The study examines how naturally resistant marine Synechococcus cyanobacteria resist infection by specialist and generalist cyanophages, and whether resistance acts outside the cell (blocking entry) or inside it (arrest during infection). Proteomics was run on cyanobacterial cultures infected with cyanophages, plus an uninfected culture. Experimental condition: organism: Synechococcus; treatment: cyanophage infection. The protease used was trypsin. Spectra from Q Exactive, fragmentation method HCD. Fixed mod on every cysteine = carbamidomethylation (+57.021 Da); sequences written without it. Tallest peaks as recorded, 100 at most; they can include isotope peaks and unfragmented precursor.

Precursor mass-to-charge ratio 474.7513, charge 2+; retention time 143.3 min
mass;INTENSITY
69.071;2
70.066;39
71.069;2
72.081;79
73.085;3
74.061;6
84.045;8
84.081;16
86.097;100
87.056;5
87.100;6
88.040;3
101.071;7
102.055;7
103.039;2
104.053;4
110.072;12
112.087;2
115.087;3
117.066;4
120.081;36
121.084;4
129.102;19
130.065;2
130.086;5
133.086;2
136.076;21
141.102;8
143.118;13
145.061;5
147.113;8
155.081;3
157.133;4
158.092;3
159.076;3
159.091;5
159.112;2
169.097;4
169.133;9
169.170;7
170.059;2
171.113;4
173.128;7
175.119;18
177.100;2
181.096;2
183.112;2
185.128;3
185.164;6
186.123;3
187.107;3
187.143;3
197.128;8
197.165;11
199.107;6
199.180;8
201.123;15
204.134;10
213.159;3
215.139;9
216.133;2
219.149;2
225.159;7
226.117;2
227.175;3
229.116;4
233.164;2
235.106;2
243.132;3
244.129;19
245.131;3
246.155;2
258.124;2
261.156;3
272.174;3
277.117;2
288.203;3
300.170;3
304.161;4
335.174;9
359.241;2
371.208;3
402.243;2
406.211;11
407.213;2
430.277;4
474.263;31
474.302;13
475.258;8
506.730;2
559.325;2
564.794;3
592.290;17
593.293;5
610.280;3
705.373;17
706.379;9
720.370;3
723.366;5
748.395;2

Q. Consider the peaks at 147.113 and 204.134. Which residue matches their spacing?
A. gap=57.021; residue=glycine (G); residue mass=57.021

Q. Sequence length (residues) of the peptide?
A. The peptide has 9 residues.

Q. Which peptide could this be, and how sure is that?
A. SGVLWAMGK, 99%

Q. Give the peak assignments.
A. 147.113 = y1, 204.134 = y2, 335.174 = y3, 406.211 = y4, 592.290 = y5, 705.373 = y6, 145.061 = b2, 244.129 = b3, 129.102 = y1-H2O, 130.086 = y1-NH3, 186.123 = y2-H2O, 187.107 = y2-NH3, 226.117 = b3-H2O, 117.066 = a2, 216.133 = a3, 371.208 = int LWA, 72.081 = V immonium, 84.081 = K-NH3 immonium, 86.097 = L/I immonium, 104.053 = M immonium, 159.091 = W immonium, 73.085 = V immonium+i, 87.100 = L/I immonium+i, 245.131 = b3+i, 407.213 = y4+i, 593.293 = y5+i, 706.379 = y6+i

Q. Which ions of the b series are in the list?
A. b2 and b3.

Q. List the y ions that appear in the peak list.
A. y1, y2, y3, y4, y5 and y6.